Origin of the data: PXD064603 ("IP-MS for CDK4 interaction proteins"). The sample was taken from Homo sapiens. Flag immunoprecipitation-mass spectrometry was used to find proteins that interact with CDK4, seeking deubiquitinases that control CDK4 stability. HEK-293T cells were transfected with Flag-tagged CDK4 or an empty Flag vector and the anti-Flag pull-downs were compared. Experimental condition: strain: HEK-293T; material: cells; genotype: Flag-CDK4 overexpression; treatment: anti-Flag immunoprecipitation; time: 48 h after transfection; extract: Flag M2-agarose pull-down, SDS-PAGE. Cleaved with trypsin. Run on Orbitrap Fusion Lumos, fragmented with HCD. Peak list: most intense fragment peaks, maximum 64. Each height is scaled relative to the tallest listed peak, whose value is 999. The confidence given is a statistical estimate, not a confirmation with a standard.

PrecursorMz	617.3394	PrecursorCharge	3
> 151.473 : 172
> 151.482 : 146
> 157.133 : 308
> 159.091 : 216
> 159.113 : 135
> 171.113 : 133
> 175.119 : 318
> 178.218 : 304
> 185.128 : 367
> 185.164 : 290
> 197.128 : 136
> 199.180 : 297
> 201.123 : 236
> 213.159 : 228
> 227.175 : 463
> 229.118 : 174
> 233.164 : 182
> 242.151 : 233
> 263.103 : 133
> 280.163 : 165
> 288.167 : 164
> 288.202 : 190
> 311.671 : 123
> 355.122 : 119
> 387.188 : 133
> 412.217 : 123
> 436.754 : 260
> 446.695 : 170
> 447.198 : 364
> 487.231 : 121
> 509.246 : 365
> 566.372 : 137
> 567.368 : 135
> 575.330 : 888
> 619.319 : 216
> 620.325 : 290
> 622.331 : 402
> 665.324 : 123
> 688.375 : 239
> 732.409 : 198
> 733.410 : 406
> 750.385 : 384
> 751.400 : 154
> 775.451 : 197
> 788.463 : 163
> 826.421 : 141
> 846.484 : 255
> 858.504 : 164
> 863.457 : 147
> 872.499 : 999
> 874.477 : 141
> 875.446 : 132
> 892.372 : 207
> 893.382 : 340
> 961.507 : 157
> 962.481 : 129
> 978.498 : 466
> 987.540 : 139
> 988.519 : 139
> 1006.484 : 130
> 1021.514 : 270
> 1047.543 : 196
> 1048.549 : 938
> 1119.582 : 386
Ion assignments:
mz,ion
175.119,y1
288.167,y5++
311.671,b5++
436.754,y8++
509.246,b4
575.330,y5
622.331,b5
750.385,b6
775.451,y7
863.457,b7
872.499,y8
978.498,b8
987.540,y9
Peptide: H[Carbamidomethyl]NSILQLDPSIPGVFR
Assignment confidence: 35%
Runners-up: [Carbamidomethyl]-HNSILQLDPSIPGVFR [35%]
Observed mass: 1848.996 Da